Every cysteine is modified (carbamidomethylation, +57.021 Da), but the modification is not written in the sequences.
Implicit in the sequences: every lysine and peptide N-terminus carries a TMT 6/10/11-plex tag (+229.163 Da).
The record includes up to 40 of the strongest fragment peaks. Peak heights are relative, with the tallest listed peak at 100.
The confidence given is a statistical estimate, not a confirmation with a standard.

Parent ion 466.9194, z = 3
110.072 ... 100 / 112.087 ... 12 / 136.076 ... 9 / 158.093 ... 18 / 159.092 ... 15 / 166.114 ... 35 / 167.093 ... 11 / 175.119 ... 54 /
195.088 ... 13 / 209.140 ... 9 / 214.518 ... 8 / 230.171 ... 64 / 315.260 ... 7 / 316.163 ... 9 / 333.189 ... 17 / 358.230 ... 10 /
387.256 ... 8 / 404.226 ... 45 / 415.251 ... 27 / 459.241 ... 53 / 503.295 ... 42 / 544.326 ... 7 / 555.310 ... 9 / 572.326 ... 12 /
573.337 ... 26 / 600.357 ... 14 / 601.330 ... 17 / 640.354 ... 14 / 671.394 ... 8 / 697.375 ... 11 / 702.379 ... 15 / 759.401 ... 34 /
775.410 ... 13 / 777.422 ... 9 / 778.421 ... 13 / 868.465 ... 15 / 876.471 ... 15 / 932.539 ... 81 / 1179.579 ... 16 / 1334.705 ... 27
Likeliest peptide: GAGWTGHVAGTR, 0.99
PTMs: only the fixed ones | Chemical formula: C58[13C]4H96N19[15N]O17 | Calculated monoisotopic mass: 1397.7367 Da | From protein: Nicotinate-nucleotide pyrophosphorylase [carboxylating] (QPRT, Q15274) | Location: 127-138 | Precursor neutral mass: 1397.736 Da | Order not fixed by the main ion series: G1-A2, G10-T11
Ions assigned: 110.072 imm(H); 112.087 imm(R-NH3); 158.093 y1-NH3+; 159.092 imm(W); 167.093 internal GH-CO; 175.119 y1+; 195.088 internal GH; 230.171 intact tag; 316.163 y3-NH3+; 333.189 y3+; 358.230 b2+; 387.256 a3+; 404.226 y4+; 415.251 b3+; 503.295 y5+; 573.337 a4+; 601.330 b4+; 640.354 y6+; 697.375 y7+; 702.379 b5+; 759.401 b6+

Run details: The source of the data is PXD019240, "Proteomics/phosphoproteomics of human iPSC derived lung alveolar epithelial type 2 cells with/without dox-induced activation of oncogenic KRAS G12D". The biological material was derived from Homo sapiens. Protease: trypsin. Acquired on Q Exactive HF-X. These are deconvoluted peaks, so an ion of higher charge, the precursor included, can appear at its 1+ m/z.